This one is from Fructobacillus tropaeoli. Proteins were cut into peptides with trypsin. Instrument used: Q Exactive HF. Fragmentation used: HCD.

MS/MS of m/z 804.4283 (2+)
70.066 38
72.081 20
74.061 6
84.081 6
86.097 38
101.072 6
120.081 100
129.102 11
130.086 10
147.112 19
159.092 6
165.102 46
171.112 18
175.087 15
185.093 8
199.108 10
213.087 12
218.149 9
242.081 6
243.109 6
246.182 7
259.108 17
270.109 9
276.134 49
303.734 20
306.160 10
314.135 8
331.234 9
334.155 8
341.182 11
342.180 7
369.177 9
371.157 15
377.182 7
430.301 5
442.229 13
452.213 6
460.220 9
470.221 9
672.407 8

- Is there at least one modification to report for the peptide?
  None.

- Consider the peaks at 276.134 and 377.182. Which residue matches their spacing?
  Here the gap is 101.048, a match for threonine (T) with its residue mass of 101.048.

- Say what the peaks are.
  147.112: y1 +K
218.149: y2 +A
331.234: y3 +L
430.301: y4 +V
672.407: y6 +NQ
276.134: b2 +FQ
377.182: b3 +T
129.102: y1-H2O
130.086: y1-NH3
259.108: b2-NH3
460.220: b4-H2O
243.109: int NQ
342.180: int VNQ
72.081: V immonium
74.061: T immonium
84.081: K-NH3 immonium
86.097: L/I immonium
101.072: Q immonium
120.081: F immonium

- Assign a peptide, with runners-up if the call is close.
  FQTTIDMVNQVLAK (prob. 0.99)